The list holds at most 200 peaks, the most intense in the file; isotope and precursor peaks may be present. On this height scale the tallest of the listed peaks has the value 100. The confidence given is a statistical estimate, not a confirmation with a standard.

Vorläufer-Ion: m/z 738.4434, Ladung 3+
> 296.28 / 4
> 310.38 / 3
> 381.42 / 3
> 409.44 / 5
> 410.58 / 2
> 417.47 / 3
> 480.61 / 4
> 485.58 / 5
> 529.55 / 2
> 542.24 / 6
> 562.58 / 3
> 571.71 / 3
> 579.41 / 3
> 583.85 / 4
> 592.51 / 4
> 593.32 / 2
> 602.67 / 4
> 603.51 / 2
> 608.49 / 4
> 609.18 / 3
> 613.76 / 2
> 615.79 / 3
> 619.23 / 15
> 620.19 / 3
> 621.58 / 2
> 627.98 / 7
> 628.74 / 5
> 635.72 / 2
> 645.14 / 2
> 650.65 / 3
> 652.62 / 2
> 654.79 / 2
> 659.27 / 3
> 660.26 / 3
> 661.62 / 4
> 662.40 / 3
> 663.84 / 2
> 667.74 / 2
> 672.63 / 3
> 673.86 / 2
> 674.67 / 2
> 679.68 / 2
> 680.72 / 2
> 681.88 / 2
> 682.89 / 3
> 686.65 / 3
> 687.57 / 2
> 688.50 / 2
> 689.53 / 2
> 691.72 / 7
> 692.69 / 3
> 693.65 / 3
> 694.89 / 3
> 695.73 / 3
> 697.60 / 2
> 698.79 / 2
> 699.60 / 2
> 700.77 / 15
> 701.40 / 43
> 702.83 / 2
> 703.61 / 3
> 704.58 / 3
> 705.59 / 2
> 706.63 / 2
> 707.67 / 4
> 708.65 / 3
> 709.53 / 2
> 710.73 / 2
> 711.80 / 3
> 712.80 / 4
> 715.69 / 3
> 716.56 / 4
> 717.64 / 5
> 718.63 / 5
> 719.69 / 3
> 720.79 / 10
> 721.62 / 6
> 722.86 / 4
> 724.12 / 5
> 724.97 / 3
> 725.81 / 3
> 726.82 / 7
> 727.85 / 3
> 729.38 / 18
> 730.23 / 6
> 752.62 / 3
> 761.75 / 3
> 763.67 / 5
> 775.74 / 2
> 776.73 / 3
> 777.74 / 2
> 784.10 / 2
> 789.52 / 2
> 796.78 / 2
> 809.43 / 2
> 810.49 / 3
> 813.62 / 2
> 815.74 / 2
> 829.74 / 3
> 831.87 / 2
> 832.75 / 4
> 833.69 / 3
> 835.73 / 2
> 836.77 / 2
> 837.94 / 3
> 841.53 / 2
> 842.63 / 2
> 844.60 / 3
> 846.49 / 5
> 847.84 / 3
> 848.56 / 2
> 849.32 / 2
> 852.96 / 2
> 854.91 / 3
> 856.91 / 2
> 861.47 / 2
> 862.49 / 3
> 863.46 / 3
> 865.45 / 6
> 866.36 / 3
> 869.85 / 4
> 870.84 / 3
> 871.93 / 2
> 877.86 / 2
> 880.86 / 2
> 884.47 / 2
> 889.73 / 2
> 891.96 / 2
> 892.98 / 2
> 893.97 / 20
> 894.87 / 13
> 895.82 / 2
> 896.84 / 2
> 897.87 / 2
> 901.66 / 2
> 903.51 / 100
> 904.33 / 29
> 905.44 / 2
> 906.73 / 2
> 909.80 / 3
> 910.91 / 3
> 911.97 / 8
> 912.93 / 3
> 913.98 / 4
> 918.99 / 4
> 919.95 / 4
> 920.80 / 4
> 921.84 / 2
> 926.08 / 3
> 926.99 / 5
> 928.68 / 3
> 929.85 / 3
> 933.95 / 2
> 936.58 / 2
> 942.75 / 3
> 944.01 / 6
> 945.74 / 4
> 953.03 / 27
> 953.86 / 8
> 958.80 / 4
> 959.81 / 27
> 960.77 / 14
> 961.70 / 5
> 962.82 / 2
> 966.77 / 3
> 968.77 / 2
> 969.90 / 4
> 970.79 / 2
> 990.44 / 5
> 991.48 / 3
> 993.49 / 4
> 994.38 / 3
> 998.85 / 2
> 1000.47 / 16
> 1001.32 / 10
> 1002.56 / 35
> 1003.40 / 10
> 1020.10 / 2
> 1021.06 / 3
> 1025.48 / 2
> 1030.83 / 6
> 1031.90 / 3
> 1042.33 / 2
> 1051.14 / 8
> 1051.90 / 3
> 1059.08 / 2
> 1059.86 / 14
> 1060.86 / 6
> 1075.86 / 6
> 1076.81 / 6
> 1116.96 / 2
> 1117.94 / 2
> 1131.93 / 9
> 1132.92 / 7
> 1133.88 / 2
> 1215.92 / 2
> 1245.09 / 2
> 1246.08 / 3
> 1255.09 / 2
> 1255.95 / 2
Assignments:
ion	m/z
y5	579.41
y8 +VAL	862.49
y17++	903.51
y18++ +V	953.03
y19++ +V	1002.56
y20+++ +P	700.77
y17-H2O++	893.97
b12-H2O++ or b12-NH3++	619.23
Best hit: LPVVPQVVHLTAPVALFGVEK (very likely, 95%)
Mods: none | Monoisotopic mass: 2212.2984 Da | Error: +4.5 ppm | Matched intensity: 22% | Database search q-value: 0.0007

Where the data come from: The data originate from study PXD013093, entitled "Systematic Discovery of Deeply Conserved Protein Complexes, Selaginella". Sampled organism(s): Selaginella moellendorffii. Sample details: run type: fraction series; material: green tissue; extract: native protein extract, size exclusion chromatography; fraction: SEC fraction 26. Proteins were digested with trypsin. For these measurements the instrument was Orbitrap Fusion Lumos. MS2 resolution: low (0.5 m/z tolerance).